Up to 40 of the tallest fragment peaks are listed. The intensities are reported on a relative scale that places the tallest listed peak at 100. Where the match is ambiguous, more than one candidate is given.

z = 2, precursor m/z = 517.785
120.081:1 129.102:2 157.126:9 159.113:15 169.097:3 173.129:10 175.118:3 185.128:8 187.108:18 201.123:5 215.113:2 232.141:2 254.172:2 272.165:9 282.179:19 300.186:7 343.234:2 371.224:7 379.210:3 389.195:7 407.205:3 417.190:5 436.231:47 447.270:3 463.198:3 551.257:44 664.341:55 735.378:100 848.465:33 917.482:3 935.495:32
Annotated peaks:
- y1, 175.118
- y2, 232.141
- y3, 379.210
- y4, 436.231
- y5, 551.257
- y6, 664.341
- y7, 735.378
- y8, 848.465
- y9, 935.495
- b2, 187.108
- b4, 371.224
- y2-NH3, 215.113
- y9-H2O, 917.482
- b2-H2O, 169.097
- b3-H2O, 282.179
- a2, 159.113
- a4, 343.234
- SI-CO internal, 173.129
- IA internal, 185.128
- SI internal, 201.123
- immonium F, 120.081
ID: VSIAIN(+0.98)GFGR, 99%
Modified residues: deamidation on N6
Elemental formula: C46H75N13O14
Matched intensity: 89%
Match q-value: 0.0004
Precursor neutral mass: 1033.555 Da
Order not fixed by the main ion series: none

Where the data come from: Proteolysis: trypsin.